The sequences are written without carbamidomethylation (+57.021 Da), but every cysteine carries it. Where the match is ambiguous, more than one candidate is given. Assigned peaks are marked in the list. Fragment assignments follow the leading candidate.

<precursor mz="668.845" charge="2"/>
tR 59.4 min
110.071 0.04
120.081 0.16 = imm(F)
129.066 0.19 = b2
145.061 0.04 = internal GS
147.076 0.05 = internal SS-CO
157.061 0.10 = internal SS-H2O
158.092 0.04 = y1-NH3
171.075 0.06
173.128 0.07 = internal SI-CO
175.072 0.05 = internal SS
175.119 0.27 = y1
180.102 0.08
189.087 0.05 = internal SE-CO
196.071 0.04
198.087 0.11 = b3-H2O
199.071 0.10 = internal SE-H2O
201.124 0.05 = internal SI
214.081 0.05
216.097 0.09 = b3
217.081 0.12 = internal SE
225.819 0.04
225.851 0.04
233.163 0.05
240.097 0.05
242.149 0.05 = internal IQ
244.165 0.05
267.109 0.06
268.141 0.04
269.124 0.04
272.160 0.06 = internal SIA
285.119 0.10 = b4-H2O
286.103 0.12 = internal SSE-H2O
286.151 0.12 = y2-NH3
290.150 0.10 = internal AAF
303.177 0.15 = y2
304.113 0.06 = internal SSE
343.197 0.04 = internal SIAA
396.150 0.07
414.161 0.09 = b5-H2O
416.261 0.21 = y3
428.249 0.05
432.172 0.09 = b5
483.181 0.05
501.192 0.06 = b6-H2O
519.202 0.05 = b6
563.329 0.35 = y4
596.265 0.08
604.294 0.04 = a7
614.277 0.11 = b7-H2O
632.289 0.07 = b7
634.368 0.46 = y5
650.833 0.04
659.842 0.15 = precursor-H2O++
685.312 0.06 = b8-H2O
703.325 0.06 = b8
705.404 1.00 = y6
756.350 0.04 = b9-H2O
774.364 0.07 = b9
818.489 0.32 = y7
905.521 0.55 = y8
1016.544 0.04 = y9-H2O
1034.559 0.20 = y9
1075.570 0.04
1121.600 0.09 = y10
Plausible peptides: {"AGSSESIAAFIQR": "99%"}
Mods: none
Molecular formula: C57H93N17O20
Calculated monoisotopic mass: 1335.6783 Da
Matched intensity: 87%
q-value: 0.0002
Protein: Large proline-rich protein BAG6 (BAG6, P46379)
Protein positions: 720-732
Protein's organism: Homo sapiens
Observed mass: 1335.675 Da

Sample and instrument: Biological source: Homo sapiens. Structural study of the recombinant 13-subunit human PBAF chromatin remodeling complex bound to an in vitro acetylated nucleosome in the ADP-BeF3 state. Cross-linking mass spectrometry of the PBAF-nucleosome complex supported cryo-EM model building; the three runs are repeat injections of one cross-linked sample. Digestion enzyme: trypsin. Instrument: Q Exactive, HCD.